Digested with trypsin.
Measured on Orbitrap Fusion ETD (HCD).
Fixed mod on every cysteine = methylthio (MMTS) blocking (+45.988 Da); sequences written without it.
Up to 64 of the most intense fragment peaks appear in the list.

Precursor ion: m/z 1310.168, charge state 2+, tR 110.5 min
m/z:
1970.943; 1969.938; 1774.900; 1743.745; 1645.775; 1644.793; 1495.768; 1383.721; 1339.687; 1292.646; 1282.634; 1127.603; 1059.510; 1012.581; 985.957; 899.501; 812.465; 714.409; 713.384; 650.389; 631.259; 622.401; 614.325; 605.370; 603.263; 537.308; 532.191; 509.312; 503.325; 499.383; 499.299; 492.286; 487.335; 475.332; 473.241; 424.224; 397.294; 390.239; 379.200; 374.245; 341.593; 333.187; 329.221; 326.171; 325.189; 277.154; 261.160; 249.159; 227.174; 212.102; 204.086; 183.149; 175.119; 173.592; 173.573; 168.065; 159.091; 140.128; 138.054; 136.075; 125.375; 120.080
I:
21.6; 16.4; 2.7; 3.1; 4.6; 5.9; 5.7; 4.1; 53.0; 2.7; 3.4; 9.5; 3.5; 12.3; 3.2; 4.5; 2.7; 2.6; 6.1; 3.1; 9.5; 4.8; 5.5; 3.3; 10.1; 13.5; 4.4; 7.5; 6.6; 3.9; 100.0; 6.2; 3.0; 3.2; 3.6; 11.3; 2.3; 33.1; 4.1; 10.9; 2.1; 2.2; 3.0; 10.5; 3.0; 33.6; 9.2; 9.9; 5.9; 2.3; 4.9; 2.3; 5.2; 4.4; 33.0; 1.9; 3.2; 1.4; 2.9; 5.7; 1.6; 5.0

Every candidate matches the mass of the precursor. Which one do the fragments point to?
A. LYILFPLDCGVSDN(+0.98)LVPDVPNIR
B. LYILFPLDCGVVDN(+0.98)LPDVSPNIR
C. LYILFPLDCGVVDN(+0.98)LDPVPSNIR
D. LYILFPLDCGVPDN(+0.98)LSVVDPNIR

D, peptide LYILFPLDCGVPDN(+0.98)LSVVDPNIR. The number of matched b and y ions is 11 for A, 10 for B, 9 for C and 16 for D.

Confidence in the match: 99%
Ion assignments:
120.080	imm. F
136.075	imm. Y
175.119	y1
212.102	internal PN
227.174	internal IL
249.159	a2
261.160	internal LF
277.154	b2
325.189	internal PNI
326.171	internal PLD
374.245	internal ILF
390.239	b3
473.241	internal FPLD
475.332	a4
499.299	y4
503.325	b4
532.191	internal PLDCG
537.308	internal YILF
614.325	y5
622.401	a5
631.259	internal PLDCGV
650.389	b5
713.384	y6
812.465	y7
899.501	y8
1012.581	y9
1127.603	y10
1339.687	y12
1495.768	y14
1644.793	y15
1969.938	y18
1970.943	y18 M+1